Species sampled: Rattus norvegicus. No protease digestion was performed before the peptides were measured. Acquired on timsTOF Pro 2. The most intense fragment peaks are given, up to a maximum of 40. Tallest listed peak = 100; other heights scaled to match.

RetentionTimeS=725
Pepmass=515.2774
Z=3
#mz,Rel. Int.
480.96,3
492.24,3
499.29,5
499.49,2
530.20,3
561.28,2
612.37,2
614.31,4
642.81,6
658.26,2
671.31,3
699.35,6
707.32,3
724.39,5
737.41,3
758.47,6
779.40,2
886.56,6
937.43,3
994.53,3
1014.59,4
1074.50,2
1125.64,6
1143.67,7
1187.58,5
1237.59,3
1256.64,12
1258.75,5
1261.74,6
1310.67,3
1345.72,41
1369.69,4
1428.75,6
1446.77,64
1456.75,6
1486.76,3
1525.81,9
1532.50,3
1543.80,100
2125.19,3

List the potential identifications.
PTSDEQKKQEILK
Probability correct: 0.99

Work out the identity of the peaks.
y8-NH3²⁺ 499.29
b5 530.20
y5-H2O 612.37
b11²⁺ 642.81
b6 658.26
b12²⁺ 699.35
y6 758.47
y7 886.56
y8 1014.59
y9-H2O 1125.64
y9 1143.67
y11 1345.72
y12-H2O 1428.75
y12 1446.77
prec 1543.80

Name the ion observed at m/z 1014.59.
m/z 1014.59 represents y8, namely the last 8 residues (QKKQEILK), charge 1+.

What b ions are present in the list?
b5, b6, b11 and b12.